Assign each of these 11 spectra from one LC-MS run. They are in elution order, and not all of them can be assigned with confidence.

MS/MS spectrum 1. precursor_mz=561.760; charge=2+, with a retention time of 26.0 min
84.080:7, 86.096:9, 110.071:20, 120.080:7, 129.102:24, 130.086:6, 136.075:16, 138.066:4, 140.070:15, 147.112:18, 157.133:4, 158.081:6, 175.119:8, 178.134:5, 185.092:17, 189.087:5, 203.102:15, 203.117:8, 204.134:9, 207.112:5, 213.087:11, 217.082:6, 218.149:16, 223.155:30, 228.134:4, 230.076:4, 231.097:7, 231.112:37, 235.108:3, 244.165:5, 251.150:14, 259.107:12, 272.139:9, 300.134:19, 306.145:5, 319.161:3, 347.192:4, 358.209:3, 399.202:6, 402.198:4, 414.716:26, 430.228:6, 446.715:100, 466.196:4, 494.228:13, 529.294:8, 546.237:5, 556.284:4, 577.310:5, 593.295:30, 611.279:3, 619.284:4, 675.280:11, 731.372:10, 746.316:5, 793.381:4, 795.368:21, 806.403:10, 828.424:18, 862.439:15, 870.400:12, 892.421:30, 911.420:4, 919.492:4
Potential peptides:
1. ETPW[Oxidation]VM[Oxidation]EAK (moderate, 75%)
Observed mass: 1121.505 Da
Peak labels:
84.080:7 (immonium K-NH3), 86.096:9 (n/a), 110.071:20 (n/a), 120.080:7 (n/a), 129.102:24 (y1-H2O), 130.086:6 (y1-NH3), 136.075:16 (n/a), 138.066:4 (n/a), 140.070:15 (n/a), 147.112:18 (y1), 157.133:4 (n/a), 158.081:6 (n/a), 175.119:8 (n/a), 178.134:5 (n/a), 185.092:17 (n/a), 189.087:5 (n/a), 203.102:15 (a2), 203.117:8 (n/a), 204.134:9 (n/a), 207.112:5 (n/a), 213.087:11 (b2-H2O), 217.082:6 (n/a), 218.149:16 (y2), 223.155:30 (n/a), 228.134:4 (n/a), 230.076:4 (n/a), 231.097:7 (b2), 231.112:37 (n/a), 235.108:3 (n/a), 244.165:5 (n/a), 251.150:14 (n/a), 259.107:12 (n/a), 272.139:9 (n/a), 300.134:19 (n/a), 306.145:5 (n/a), 319.161:3 (n/a), 347.192:4 (y3), 358.209:3 (n/a), 399.202:6 (internal PW[Oxidation]V), 402.198:4 (n/a), 414.716:26 (y7-CH4SO^2), 430.228:6 (y4-CH4SO), 446.715:100 (y7^2), 466.196:4 (n/a), 494.228:13 (y4), 529.294:8 (y5-CH4SO), 546.237:5 (internal PW[Oxidation]VM[Oxidation]), 556.284:4 (n/a), 577.310:5 (n/a), 593.295:30 (y5), 611.279:3 (b5-H2O), 619.284:4 (n/a), 675.280:11 (internal PW[Oxidation]VM[Oxidation]E), 731.372:10 (y6-CH4SO), 746.316:5 (internal PW[Oxidation]VM[Oxidation]EA), 793.381:4 (n/a), 795.368:21 (y6), 806.403:10 (n/a), 828.424:18 (y7-CH4SO), 862.439:15 (n/a), 870.400:12 (n/a), 892.421:30 (y7), 911.420:4 (n/a), 919.492:4 (n/a)

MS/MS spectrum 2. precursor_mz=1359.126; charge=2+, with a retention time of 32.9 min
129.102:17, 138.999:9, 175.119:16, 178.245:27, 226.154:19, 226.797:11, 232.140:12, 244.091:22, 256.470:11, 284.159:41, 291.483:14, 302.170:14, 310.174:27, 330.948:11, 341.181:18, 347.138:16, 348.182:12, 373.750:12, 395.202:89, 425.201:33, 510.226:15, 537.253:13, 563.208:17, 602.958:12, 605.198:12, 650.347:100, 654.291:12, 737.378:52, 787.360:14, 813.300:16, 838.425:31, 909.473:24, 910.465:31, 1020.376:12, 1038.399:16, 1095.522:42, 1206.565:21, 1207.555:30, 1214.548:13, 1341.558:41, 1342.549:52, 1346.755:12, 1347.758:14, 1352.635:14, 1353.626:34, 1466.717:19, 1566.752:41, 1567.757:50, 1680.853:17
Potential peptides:
1. LSTMNESNC[Carbamidomethyl]ITLEQGEATSPKDYK at M+1 (strong, 90%)
Formula: C112H182N30O44S2
Monoisotopic mass: 2715.2368 Da
Bonds covered: 9 of 23
Observed mass: 2716.237 Da (M+1 peak)
Peak labels:
129.102:17 (y1-H2O), 138.999:9 (n/a), 175.119:16 (n/a), 178.245:27 (n/a), 226.154:19 (n/a), 226.797:11 (n/a), 232.140:12 (n/a), 244.091:22 (n/a), 256.470:11 (n/a), 284.159:41 (b3-H2O), 291.483:14 (n/a), 302.170:14 (b3), 310.174:27 (y2), 330.948:11 (n/a), 341.181:18 (internal PKD), 347.138:16 (internal TMN), 348.182:12 (n/a), 373.750:12 (n/a), 395.202:89 (n/a), 425.201:33 (y3), 510.226:15 (n/a), 537.253:13 (n/a), 563.208:17 (n/a), 602.958:12 (n/a), 605.198:12 (n/a), 650.347:100 (y5), 654.291:12 (n/a), 737.378:52 (y6), 787.360:14 (n/a), 813.300:16 (n/a), 838.425:31 (y7), 909.473:24 (n/a), 910.465:31 (n/a), 1020.376:12 (b9-NH3), 1038.399:16 (n/a), 1095.522:42 (y10), 1206.565:21 (y11-NH3), 1207.555:30 (n/a), 1214.548:13 (n/a), 1341.558:41 (n/a), 1342.549:52 (n/a), 1346.755:12 (n/a), 1347.758:14 (n/a), 1352.635:14 (y12), 1353.626:34 (n/a), 1466.717:19 (n/a), 1566.752:41 (y14), 1567.757:50 (y14 M+1), 1680.853:17 (n/a)

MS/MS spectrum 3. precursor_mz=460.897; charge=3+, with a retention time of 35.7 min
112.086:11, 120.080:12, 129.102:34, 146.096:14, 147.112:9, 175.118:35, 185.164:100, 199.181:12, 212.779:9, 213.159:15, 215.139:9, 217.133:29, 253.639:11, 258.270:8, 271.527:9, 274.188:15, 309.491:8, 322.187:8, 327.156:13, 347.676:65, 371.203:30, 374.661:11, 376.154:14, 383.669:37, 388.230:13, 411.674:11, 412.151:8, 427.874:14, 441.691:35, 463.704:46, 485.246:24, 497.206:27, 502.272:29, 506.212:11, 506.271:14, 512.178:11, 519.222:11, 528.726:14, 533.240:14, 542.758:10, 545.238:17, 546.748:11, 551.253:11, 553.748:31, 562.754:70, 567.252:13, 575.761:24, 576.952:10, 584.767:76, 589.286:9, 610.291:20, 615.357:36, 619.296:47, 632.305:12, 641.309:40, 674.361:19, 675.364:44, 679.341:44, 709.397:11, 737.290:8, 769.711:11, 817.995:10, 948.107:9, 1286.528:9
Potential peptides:
1. VILETGDLNNVR and a calcium ion in place of two protons (+37.947 Da), position not fixed by the fragments (strong, 90%)
Observed mass: 1379.669 Da
Peak labels:
112.086:11 (immonium R-NH3), 120.080:12 (n/a), 129.102:34 (n/a), 146.096:14 (n/a), 147.112:9 (n/a), 175.118:35 (y1), 185.164:100 (a2), 199.181:12 (n/a), 212.779:9 (n/a), 213.159:15 (b2), 215.139:9 (n/a), 217.133:29 (n/a), 253.639:11 (n/a), 258.270:8 (n/a), 271.527:9 (n/a), 274.188:15 (y2), 309.491:8 (n/a), 322.187:8 (n/a), 327.156:13 (n/a), 347.676:65 (n/a), 371.203:30 (y3-NH3), 374.661:11 (n/a), 376.154:14 (y6-NH3^2), 383.669:37 (n/a), 388.230:13 (y3), 411.674:11 (n/a), 412.151:8 (n/a), 427.874:14 (y11^3), 441.691:35 (n/a), 463.704:46 (y8^2), 485.246:24 (y4-NH3), 497.206:27 (n/a), 502.272:29 (y4), 506.212:11 (n/a), 506.271:14 (n/a), 512.178:11 (n/a), 519.222:11 (y9-H2O^2), 528.726:14 (n/a), 533.240:14 (n/a), 542.758:10 (n/a), 545.238:17 (n/a), 546.748:11 (n/a), 551.253:11 (n/a), 553.748:31 (n/a), 562.754:70 (n/a), 567.252:13 (n/a), 575.761:24 (y10-H2O^2), 576.952:10 (n/a), 584.767:76 (y10^2), 589.286:9 (n/a), 610.291:20 (n/a), 615.357:36 (y5), 619.296:47 (n/a), 632.305:12 (y11-H2O^2), 641.309:40 (y11^2), 674.361:19 (n/a), 675.364:44 (n/a), 679.341:44 (n/a), 709.397:11 (n/a), 737.290:8 (n/a), 769.711:11 (n/a), 817.995:10 (n/a), 948.107:9 (n/a), 1286.528:9 (n/a)

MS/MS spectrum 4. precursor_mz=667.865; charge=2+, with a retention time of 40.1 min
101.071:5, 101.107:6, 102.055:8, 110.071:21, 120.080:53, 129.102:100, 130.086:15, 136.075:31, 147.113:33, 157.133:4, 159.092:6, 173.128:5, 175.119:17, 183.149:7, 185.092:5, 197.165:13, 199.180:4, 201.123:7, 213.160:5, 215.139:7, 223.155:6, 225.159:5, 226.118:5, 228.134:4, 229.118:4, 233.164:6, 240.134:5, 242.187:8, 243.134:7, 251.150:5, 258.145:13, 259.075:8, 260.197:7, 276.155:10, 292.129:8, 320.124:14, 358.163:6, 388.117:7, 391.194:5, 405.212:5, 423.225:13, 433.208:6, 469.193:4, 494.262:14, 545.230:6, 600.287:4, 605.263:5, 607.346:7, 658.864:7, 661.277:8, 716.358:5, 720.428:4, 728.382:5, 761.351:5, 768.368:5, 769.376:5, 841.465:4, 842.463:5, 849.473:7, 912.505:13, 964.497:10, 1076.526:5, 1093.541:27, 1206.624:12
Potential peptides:
1. KIEN[Deamidated]ELLAFEK (very strong, 99%)
Formula: C61H99N13O20
Monoisotopic mass: 1333.7129 Da
Bonds covered: 10 of 10
Observed mass: 1333.715 Da
Peak labels:
101.071:5 (n/a), 101.107:6 (a1), 102.055:8 (immonium E), 110.071:21 (n/a), 120.080:53 (immonium F), 129.102:100 (y1-H2O), 130.086:15 (y1-NH3), 136.075:31 (n/a), 147.113:33 (y1), 157.133:4 (n/a), 159.092:6 (n/a), 173.128:5 (n/a), 175.119:17 (n/a), 183.149:7 (n/a), 185.092:5 (n/a), 197.165:13 (n/a), 199.180:4 (n/a), 201.123:7 (n/a), 213.160:5 (n/a), 215.139:7 (internal IE-CO), 223.155:6 (n/a), 225.159:5 (b2-NH3), 226.118:5 (n/a), 228.134:4 (n/a), 229.118:4 (n/a), 233.164:6 (n/a), 240.134:5 (n/a), 242.187:8 (b2), 243.134:7 (internal IE), 251.150:5 (n/a), 258.145:13 (y2-H2O), 259.075:8 (n/a), 260.197:7 (n/a), 276.155:10 (y2), 292.129:8 (n/a), 320.124:14 (n/a), 358.163:6 (internal IEN[Deamidated]), 388.117:7 (n/a), 391.194:5 (n/a), 405.212:5 (y3-H2O), 423.225:13 (y3), 433.208:6 (n/a), 469.193:4 (n/a), 494.262:14 (y4), 545.230:6 (n/a), 600.287:4 (n/a), 605.263:5 (n/a), 607.346:7 (y5), 658.864:7 (parent-H2O^2), 661.277:8 (n/a), 716.358:5 (n/a), 720.428:4 (y6), 728.382:5 (b6), 761.351:5 (n/a), 768.368:5 (n/a), 769.376:5 (n/a), 841.465:4 (b7), 842.463:5 (b7 M+1), 849.473:7 (y7), 912.505:13 (b8), 964.497:10 (y8), 1076.526:5 (n/a), 1093.541:27 (y9), 1206.624:12 (y10)

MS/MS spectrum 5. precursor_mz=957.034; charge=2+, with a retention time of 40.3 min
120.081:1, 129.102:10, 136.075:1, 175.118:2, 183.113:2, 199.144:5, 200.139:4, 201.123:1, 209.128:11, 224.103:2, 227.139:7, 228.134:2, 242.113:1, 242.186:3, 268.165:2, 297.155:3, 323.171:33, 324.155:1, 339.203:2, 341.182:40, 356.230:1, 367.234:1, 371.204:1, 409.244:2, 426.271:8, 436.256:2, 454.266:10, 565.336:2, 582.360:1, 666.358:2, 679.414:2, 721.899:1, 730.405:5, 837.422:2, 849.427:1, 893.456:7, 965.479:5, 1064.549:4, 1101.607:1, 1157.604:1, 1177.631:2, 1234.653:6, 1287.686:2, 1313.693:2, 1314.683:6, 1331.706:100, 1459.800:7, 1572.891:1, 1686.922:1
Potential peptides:
1. [Delta:H(2)C(2)]-VTNLKPGLVQTNFSNVR (strong, 85%)
Monoisotopic mass: 1912.0530 Da
Bonds covered: 10 of 16
Observed mass: 1912.053 Da
Peak labels:
120.081:1 (immonium F), 129.102:10 (n/a), 136.075:1 (n/a), 175.118:2 (y1), 183.113:2 (n/a), 199.144:5 (a2), 200.139:4 (internal NL-CO), 201.123:1 (n/a), 209.128:11 (b2-H2O), 224.103:2 (n/a), 227.139:7 (b2), 228.134:2 (internal NL), 242.113:1 (n/a), 242.186:3 (internal LK), 268.165:2 (internal PGL), 297.155:3 (n/a), 323.171:33 (b3-H2O), 324.155:1 (b3-NH3), 339.203:2 (n/a), 341.182:40 (b3), 356.230:1 (internal NLK), 367.234:1 (internal PGLV), 371.204:1 (y3-NH3), 409.244:2 (n/a), 426.271:8 (a4), 436.256:2 (b4-H2O), 454.266:10 (b4), 565.336:2 (b5-NH3), 582.360:1 (b5), 666.358:2 (y12^2), 679.414:2 (b6), 721.899:1 (n/a), 730.405:5 (y13^2), 837.422:2 (y7), 849.427:1 (n/a), 893.456:7 (n/a), 965.479:5 (y8), 1064.549:4 (y9), 1101.607:1 (n/a), 1157.604:1 (n/a), 1177.631:2 (y10), 1234.653:6 (y11), 1287.686:2 (n/a), 1313.693:2 (y12-H2O), 1314.683:6 (y12-NH3), 1331.706:100 (y12), 1459.800:7 (y13), 1572.891:1 (y14), 1686.922:1 (y15)

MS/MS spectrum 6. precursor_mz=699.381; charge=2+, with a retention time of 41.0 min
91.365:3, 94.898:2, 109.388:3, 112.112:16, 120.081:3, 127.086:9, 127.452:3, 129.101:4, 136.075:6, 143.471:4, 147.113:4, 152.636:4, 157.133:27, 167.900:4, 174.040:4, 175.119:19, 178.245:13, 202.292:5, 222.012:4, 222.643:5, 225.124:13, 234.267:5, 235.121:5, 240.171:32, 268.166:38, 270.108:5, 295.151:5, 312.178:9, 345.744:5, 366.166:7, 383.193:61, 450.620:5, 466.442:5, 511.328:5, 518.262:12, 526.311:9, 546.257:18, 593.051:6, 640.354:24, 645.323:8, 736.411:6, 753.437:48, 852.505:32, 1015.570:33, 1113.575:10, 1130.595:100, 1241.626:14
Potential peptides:
1. [Delta:H(2)C(2)]-IQDYVINTLHR (strong, 85%)
Monoisotopic mass: 1396.7463 Da
Bonds covered: 8 of 10
Observed mass: 1396.747 Da
Peak labels:
91.365:3 (n/a), 94.898:2 (n/a), 109.388:3 (n/a), 112.112:16 (a1), 120.081:3 (n/a), 127.086:9 (n/a), 127.452:3 (n/a), 129.101:4 (n/a), 136.075:6 (immonium Y), 143.471:4 (n/a), 147.113:4 (n/a), 152.636:4 (n/a), 157.133:27 (n/a), 167.900:4 (n/a), 174.040:4 (n/a), 175.119:19 (y1), 178.245:13 (n/a), 202.292:5 (n/a), 222.012:4 (n/a), 222.643:5 (n/a), 225.124:13 (n/a), 234.267:5 (n/a), 235.121:5 (n/a), 240.171:32 (a2), 268.166:38 (b2), 270.108:5 (n/a), 295.151:5 (y2-NH3), 312.178:9 (y2), 345.744:5 (n/a), 366.166:7 (b3-NH3), 383.193:61 (b3), 450.620:5 (n/a), 466.442:5 (n/a), 511.328:5 (n/a), 518.262:12 (a4), 526.311:9 (y4), 546.257:18 (b4), 593.051:6 (n/a), 640.354:24 (y5), 645.323:8 (b5), 736.411:6 (y6-NH3), 753.437:48 (y6), 852.505:32 (y7), 1015.570:33 (y8), 1113.575:10 (y9-NH3), 1130.595:100 (y9), 1241.626:14 (y10-NH3)

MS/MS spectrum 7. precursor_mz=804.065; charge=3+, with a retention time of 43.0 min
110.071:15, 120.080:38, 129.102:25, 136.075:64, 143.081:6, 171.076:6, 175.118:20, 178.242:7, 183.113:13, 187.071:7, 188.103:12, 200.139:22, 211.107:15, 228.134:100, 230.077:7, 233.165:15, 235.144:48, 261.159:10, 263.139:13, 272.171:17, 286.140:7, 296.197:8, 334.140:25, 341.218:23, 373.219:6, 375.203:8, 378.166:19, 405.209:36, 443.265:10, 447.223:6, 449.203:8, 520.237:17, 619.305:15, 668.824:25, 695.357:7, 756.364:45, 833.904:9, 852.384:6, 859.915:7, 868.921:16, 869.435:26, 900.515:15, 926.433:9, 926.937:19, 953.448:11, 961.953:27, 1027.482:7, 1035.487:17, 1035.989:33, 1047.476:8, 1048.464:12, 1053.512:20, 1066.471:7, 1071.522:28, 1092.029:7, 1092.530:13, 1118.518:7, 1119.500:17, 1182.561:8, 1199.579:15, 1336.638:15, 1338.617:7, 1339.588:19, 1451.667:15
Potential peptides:
1. INLFADATLDHQW[Oxidation]IHVDTER (moderate, 75%)
Observed mass: 2409.173 Da
Peak labels:
110.071:15 (immonium H), 120.080:38 (immonium F), 129.102:25 (n/a), 136.075:64 (n/a), 143.081:6 (n/a), 171.076:6 (n/a), 175.118:20 (y1), 178.242:7 (n/a), 183.113:13 (n/a), 187.071:7 (internal AD), 188.103:12 (n/a), 200.139:22 (a2), 211.107:15 (b2-NH3), 228.134:100 (b2), 230.077:7 (n/a), 233.165:15 (internal LF-CO), 235.144:48 (n/a), 261.159:10 (internal LF), 263.139:13 (n/a), 272.171:17 (n/a), 286.140:7 (n/a), 296.197:8 (n/a), 334.140:25 (internal FAD), 341.218:23 (b3), 373.219:6 (n/a), 375.203:8 (internal NLF), 378.166:19 (n/a), 405.209:36 (y3), 443.265:10 (n/a), 447.223:6 (internal LFAD), 449.203:8 (n/a), 520.237:17 (y4), 619.305:15 (y5), 668.824:25 (y10^2), 695.357:7 (n/a), 756.364:45 (y6), 833.904:9 (n/a), 852.384:6 (n/a), 859.915:7 (y14-H2O^2), 868.921:16 (y14^2), 869.435:26 (n/a), 900.515:15 (n/a), 926.433:9 (y15^2), 926.937:19 (y15^2 M+1), 953.448:11 (y16-NH3^2), 961.953:27 (y16^2), 1027.482:7 (n/a), 1035.487:17 (y17^2), 1035.989:33 (y17^2 M+1), 1047.476:8 (n/a), 1048.464:12 (n/a), 1053.512:20 (y8-H2O), 1066.471:7 (n/a), 1071.522:28 (y8), 1092.029:7 (y18^2), 1092.530:13 (y18^2 M+1), 1118.518:7 (n/a), 1119.500:17 (n/a), 1182.561:8 (y9-NH3), 1199.579:15 (y9), 1336.638:15 (y10), 1338.617:7 (n/a), 1339.588:19 (n/a), 1451.667:15 (y11)

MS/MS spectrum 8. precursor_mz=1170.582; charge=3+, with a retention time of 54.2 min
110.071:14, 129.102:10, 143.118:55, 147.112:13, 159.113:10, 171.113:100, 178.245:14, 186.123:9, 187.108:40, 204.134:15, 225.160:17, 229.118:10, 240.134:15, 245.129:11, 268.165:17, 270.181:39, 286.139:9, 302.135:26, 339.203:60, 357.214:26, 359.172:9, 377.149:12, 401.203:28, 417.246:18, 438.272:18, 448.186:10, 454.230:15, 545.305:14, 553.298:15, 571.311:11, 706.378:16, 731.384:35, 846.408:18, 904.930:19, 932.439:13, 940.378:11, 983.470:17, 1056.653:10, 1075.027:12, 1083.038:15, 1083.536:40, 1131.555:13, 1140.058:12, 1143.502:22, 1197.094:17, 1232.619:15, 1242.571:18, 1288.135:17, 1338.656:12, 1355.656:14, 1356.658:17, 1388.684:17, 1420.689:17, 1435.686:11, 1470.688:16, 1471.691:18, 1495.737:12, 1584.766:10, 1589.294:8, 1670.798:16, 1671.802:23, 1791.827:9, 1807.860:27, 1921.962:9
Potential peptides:
1. AVVSVDVTM[Oxidation]QALN[Deamidated]PFIHSIDIVC[Carbamidomethyl]HDWQNVGK (very weak, 35%)
2. AVVSVDVTM[Oxidation]QALNPFIHSIDIVC[Carbamidomethyl]HDWQNVGK at M+1 (very weak, 30%)
3. AVVSVDVTM[Oxidation]Q[Deamidated]ALNPFIHSIDIVC[Carbamidomethyl]HDWQNVGK (very weak, 15%)
Observed mass: 3508.724 Da
Peak labels for the leading candidate:
110.071:14 (immonium H), 129.102:10 (y1-H2O), 143.118:55 (a2), 147.112:13 (y1), 159.113:10 (n/a), 171.113:100 (b2), 178.245:14 (n/a), 186.123:9 (y2-H2O), 187.108:40 (y2-NH3), 204.134:15 (y2), 225.160:17 (n/a), 229.118:10 (internal LN[Deamidated]), 240.134:15 (n/a), 245.129:11 (internal PF), 268.165:17 (n/a), 270.181:39 (b3), 286.139:9 (n/a), 302.135:26 (internal SVD), 339.203:60 (b4-H2O), 357.214:26 (b4), 359.172:9 (n/a), 377.149:12 (internal TM[Oxidation]Q), 401.203:28 (internal VSVD), 417.246:18 (y4), 438.272:18 (b5-H2O), 448.186:10 (internal TM[Oxidation]QA), 454.230:15 (n/a), 545.305:14 (y5), 553.298:15 (b6-H2O), 571.311:11 (b6), 706.378:16 (n/a), 731.384:35 (y6), 846.408:18 (y7), 904.930:19 (n/a), 932.439:13 (n/a), 940.378:11 (n/a), 983.470:17 (y8), 1056.653:10 (n/a), 1075.027:12 (n/a), 1083.038:15 (y18^2), 1083.536:40 (n/a), 1131.555:13 (y19-H2O^2), 1140.058:12 (n/a), 1143.502:22 (y9), 1197.094:17 (y20^2), 1232.619:15 (y21^2), 1242.571:18 (y10), 1288.135:17 (y22-NH3^2), 1338.656:12 (n/a), 1355.656:14 (y11), 1356.658:17 (y11 M+1), 1388.684:17 (y24-CH4SO^2), 1420.689:17 (y24^2), 1435.686:11 (n/a), 1470.688:16 (y12), 1471.691:18 (y12 M+1), 1495.737:12 (n/a), 1584.766:10 (n/a), 1589.294:8 (n/a), 1670.798:16 (y14), 1671.802:23 (y14 M+1), 1791.827:9 (n/a), 1807.860:27 (y15), 1921.962:9 (n/a)

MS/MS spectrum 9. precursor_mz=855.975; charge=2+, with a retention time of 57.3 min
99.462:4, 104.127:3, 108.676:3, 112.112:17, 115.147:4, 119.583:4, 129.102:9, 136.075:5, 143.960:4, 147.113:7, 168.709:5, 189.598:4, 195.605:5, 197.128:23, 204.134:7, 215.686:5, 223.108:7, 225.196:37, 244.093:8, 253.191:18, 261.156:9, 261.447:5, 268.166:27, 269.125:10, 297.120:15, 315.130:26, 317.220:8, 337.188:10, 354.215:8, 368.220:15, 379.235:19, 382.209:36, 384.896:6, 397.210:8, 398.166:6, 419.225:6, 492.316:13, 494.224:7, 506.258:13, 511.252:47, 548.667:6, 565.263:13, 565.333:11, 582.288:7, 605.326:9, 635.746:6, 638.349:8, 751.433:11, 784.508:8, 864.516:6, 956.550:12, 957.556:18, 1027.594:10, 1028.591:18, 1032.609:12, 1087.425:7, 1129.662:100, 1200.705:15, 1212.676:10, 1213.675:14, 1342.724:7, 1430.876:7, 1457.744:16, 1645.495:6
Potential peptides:
1. [Delta:H(2)C(2)]-LGANEAPPAIISSFLGK (strong, 85%)
Monoisotopic mass: 1709.9352 Da
Bonds covered: 12 of 16
Observed mass: 1709.935 Da
Peak labels:
99.462:4 (n/a), 104.127:3 (n/a), 108.676:3 (n/a), 112.112:17 (a1), 115.147:4 (n/a), 119.583:4 (n/a), 129.102:9 (y1-H2O), 136.075:5 (n/a), 143.960:4 (n/a), 147.113:7 (y1), 168.709:5 (n/a), 189.598:4 (n/a), 195.605:5 (n/a), 197.128:23 (b2), 204.134:7 (y2), 215.686:5 (n/a), 223.108:7 (n/a), 225.196:37 (n/a), 244.093:8 (internal NE), 253.191:18 (n/a), 261.156:9 (n/a), 261.447:5 (n/a), 268.166:27 (b3), 269.125:10 (n/a), 297.120:15 (internal ANE-H2O), 315.130:26 (internal ANE), 317.220:8 (y3), 337.188:10 (internal APPA), 354.215:8 (a4), 368.220:15 (n/a), 379.235:19 (internal PPAI), 382.209:36 (b4), 384.896:6 (n/a), 397.210:8 (n/a), 398.166:6 (n/a), 419.225:6 (n/a), 492.316:13 (internal PPAII), 494.224:7 (b5-NH3), 506.258:13 (n/a), 511.252:47 (b5), 548.667:6 (n/a), 565.263:13 (b6-NH3), 565.333:11 (y11^2), 582.288:7 (b6), 605.326:9 (n/a), 635.746:6 (n/a), 638.349:8 (y6), 751.433:11 (y7), 784.508:8 (n/a), 864.516:6 (y8), 956.550:12 (n/a), 957.556:18 (n/a), 1027.594:10 (n/a), 1028.591:18 (n/a), 1032.609:12 (y10), 1087.425:7 (n/a), 1129.662:100 (y11), 1200.705:15 (y12), 1212.676:10 (n/a), 1213.675:14 (n/a), 1342.724:7 (n/a), 1430.876:7 (n/a), 1457.744:16 (n/a), 1645.495:6 (n/a)

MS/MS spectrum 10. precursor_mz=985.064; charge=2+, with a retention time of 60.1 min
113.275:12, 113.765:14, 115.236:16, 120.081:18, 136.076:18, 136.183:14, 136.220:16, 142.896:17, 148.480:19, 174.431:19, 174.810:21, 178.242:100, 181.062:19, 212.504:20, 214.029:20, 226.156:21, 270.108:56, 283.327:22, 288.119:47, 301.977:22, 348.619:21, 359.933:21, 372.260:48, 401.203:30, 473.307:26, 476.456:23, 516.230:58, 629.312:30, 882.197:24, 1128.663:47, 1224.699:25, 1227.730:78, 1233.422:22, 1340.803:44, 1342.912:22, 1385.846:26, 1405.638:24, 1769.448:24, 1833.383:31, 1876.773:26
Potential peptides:
1. [Acetyl]-SSAIDILVVDSVAALTPKK (weak, 40%)
Observed mass: 1968.113 Da
Peak labels:
113.275:12 (n/a), 113.765:14 (n/a), 115.236:16 (n/a), 120.081:18 (n/a), 136.076:18 (n/a), 136.183:14 (n/a), 136.220:16 (n/a), 142.896:17 (n/a), 148.480:19 (n/a), 174.431:19 (n/a), 174.810:21 (n/a), 178.242:100 (n/a), 181.062:19 (n/a), 212.504:20 (n/a), 214.029:20 (n/a), 226.156:21 (n/a), 270.108:56 (b3-H2O), 283.327:22 (n/a), 288.119:47 (b3), 301.977:22 (n/a), 348.619:21 (n/a), 359.933:21 (n/a), 372.260:48 (y3), 401.203:30 (b4), 473.307:26 (y4), 476.456:23 (n/a), 516.230:58 (b5), 629.312:30 (b6), 882.197:24 (n/a), 1128.663:47 (y11), 1224.699:25 (n/a), 1227.730:78 (y12), 1233.422:22 (n/a), 1340.803:44 (y13), 1342.912:22 (n/a), 1385.846:26 (n/a), 1405.638:24 (n/a), 1769.448:24 (n/a), 1833.383:31 (n/a), 1876.773:26 (n/a)

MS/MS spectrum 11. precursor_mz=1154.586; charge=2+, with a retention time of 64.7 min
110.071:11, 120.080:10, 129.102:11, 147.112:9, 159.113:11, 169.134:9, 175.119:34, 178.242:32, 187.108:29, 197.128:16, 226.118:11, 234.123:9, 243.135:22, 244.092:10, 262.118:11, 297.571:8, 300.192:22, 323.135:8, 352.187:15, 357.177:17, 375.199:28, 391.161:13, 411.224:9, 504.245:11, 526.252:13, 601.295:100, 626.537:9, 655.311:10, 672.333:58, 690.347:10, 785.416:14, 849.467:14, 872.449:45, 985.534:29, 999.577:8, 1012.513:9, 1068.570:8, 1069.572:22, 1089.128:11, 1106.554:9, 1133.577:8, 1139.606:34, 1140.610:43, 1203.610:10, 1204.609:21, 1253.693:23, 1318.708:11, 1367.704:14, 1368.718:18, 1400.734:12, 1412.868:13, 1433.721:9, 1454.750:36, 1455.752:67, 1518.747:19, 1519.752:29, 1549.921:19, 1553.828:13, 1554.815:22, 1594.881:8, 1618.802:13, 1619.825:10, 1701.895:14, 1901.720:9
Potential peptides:
1. SVLENFVSDIAM[Oxidation]LSLAPEAER at M+1 (very strong, 99%)
Formula: C100H163N25O35S
Monoisotopic mass: 2306.1464 Da
Bonds covered: 13 of 20
Observed mass: 2307.157 Da (M+1 peak)
Peak labels:
110.071:11 (n/a), 120.080:10 (immonium F), 129.102:11 (n/a), 147.112:9 (n/a), 159.113:11 (a2), 169.134:9 (n/a), 175.119:34 (y1), 178.242:32 (n/a), 187.108:29 (b2), 197.128:16 (n/a), 226.118:11 (n/a), 234.123:9 (n/a), 243.135:22 (n/a), 244.092:10 (n/a), 262.118:11 (n/a), 297.571:8 (n/a), 300.192:22 (b3), 323.135:8 (n/a), 352.187:15 (n/a), 357.177:17 (internal LEN), 375.199:28 (y3), 391.161:13 (internal ENF), 411.224:9 (b4-H2O), 504.245:11 (y4), 526.252:13 (b5-NH3), 601.295:100 (y5), 626.537:9 (n/a), 655.311:10 (y6-NH3), 672.333:58 (y6), 690.347:10 (b6), 785.416:14 (y7), 849.467:14 (n/a), 872.449:45 (y8), 985.534:29 (y9), 999.577:8 (n/a), 1012.513:9 (n/a), 1068.570:8 (y10-CH4SO), 1069.572:22 (y10-CH4SO M+1), 1089.128:11 (n/a), 1106.554:9 (n/a), 1133.577:8 (n/a), 1139.606:34 (y11-CH4SO), 1140.610:43 (y11-CH4SO M+1), 1203.610:10 (y11), 1204.609:21 (y11 M+1), 1253.693:23 (n/a), 1318.708:11 (n/a), 1367.704:14 (n/a), 1368.718:18 (n/a), 1400.734:12 (n/a), 1412.868:13 (n/a), 1433.721:9 (n/a), 1454.750:36 (y14-CH4SO), 1455.752:67 (y14-CH4SO M+1), 1518.747:19 (y14), 1519.752:29 (y14 M+1), 1549.921:19 (n/a), 1553.828:13 (y15-CH4SO), 1554.815:22 (n/a), 1594.881:8 (n/a), 1618.802:13 (b15-NH3), 1619.825:10 (n/a), 1701.895:14 (n/a), 1901.720:9 (n/a)

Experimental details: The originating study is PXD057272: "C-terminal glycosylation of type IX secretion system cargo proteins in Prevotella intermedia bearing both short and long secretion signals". The sample originates from Prevotella intermedia ATCC 25611 = DSM 20706. Sample details: strain: ATCC 25611; medium: brain-heart infusion and tryptic soy broth with hemin, vitamin K and cysteine; time: 24 h growth. Digest: trypsin. Data acquired on Orbitrap Fusion Lumos.